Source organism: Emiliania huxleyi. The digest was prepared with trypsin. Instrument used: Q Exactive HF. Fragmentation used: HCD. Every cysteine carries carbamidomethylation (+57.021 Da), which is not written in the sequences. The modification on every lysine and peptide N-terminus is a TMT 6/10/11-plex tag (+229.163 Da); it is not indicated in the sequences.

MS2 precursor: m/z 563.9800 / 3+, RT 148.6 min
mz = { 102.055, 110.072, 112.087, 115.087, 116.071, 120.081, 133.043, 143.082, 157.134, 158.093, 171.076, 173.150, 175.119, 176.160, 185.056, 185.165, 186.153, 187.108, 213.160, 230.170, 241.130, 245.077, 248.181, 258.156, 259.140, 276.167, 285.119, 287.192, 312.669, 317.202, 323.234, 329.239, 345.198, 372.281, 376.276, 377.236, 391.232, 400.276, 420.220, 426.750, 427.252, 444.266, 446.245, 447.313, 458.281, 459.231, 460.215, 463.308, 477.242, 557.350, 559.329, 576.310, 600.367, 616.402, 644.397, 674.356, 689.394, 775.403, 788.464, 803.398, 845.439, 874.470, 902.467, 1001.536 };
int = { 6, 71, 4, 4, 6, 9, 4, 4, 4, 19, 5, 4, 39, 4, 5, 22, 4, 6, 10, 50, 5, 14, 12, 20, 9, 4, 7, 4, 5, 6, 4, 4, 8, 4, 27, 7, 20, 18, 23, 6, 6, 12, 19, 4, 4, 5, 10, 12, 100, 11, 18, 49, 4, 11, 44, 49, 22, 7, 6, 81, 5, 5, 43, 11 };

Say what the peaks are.
175.12 [y1 +R], 276.17 [y2 +T], 420.22 [y4 +GS], 477.24 [y5 +G], 576.31 [y6 +V], 689.39 [y7 +L], 345.20 [y7^2], 788.46 [y8 +V], 444.27 [y9^2 +V], 317.20 [b1 +S], 446.25 [b2 +E], 559.33 [b3 +I], 674.36 [b4 +D], 803.40 [b5 +E], 902.47 [b6 +V], 1001.54 [b7 +V], 158.09 [y1-NH3], 258.16 [y2-H2O], 259.14 [y2-NH3], 459.23 [y5-H2O], 460.22 [y5-NH3], 775.40 [a5], 874.47 [a6], 185.17 [int(VL-CO)], 213.16 [int(VL)], 245.08 [int(DE)], 102.06 [immonium E], 112.09 [immonium R-NH3], 230.17 [tag ion]

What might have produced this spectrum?
* SEIDEVVLVGGSTR: 99%

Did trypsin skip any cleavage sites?
There are none.

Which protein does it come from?
Heat shock protein 70 (EMIHUDRAFT_442092, R1F8P6), residues 348 to 361.